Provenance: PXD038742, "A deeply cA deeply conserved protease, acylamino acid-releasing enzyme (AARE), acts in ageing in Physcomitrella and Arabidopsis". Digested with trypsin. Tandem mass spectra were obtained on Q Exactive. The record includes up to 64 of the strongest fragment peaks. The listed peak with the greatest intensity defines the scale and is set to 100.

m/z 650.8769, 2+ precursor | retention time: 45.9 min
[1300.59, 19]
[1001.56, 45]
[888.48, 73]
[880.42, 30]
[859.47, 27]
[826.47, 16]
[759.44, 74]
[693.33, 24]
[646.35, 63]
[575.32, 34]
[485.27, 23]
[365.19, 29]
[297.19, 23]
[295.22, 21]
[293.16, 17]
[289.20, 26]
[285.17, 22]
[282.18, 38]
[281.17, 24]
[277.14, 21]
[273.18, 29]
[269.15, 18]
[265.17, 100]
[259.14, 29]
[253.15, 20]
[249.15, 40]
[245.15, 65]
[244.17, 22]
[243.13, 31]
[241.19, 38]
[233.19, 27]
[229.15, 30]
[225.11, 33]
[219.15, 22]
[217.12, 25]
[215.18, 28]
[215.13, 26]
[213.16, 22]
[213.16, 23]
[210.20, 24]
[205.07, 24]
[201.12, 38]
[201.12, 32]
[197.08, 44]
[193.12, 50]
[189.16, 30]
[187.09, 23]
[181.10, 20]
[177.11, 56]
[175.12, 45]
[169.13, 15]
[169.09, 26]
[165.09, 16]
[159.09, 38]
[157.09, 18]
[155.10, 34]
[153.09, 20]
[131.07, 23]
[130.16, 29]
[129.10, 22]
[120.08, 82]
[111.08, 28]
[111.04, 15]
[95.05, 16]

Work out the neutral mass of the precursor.
By the relation M = (m/z − 1.00728) × 2, M is 1299.739 Da.

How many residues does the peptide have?
Residue count: 12.

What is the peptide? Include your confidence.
{"LSVLEIAAELSR": 0.99}

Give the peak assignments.
175.12: y(1)
201.12: b(2)
282.18: b(3)-H2O
575.32: y(5)
646.35: y(6)
759.44: y(7)
888.48: y(8)
1001.56: y(9)

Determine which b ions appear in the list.
b2.

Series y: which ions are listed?
y1, y5, y6, y7, y8 and y9.

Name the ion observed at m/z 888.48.
m/z 888.48: y(8), the last 8 residues (EIAAELSR), charge 1+.

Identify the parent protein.
Dihydrolipoamide acetyltransferase component of pyruvate dehydrogenase complex (LOC112284286, A0A2K1K9P5, Physcomitrium patens), residues 433 to 444.